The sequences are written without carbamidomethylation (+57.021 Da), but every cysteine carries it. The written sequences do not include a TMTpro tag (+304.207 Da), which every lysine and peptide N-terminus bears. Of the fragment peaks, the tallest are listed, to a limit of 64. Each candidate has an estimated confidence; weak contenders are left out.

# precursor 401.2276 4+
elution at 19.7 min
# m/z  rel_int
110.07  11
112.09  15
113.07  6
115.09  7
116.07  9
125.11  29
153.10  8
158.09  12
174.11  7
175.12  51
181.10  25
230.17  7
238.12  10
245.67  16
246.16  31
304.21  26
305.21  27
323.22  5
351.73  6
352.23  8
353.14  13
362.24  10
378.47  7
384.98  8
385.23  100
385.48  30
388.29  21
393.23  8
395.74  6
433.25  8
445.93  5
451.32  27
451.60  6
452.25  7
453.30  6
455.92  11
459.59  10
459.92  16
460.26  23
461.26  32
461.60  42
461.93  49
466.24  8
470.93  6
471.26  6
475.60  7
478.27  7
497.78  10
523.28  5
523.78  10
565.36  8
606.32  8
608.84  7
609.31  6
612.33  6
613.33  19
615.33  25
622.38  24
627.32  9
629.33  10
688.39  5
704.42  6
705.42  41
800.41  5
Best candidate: M(+15.99)REEEKR
Posterior probability: 0.90
Modifications: oxidation on M1
Theoretical neutral mass: 1600.8852 Da
Matched intensity: 32%
Organism: Homo sapiens
Neutral mass: 1600.881 Da
Fragment annotation:
p-CH4SO^4: 385.23
y(1): 175.12
y(3)^3: 246.16
p-CH4SO^4 M+1: 385.48
intact tag: 305.21
y(2)^2: 304.21
immonium R-NH3: 112.09
y(1)-NH3: 158.09
y(5)^2: 497.78
y(4)^2: 433.25
b(1): 452.25

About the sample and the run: The analysed material came from Homo sapiens. Enzyme used for proteolysis: trypsin. Acquisition: HCD on Orbitrap Exploris 480.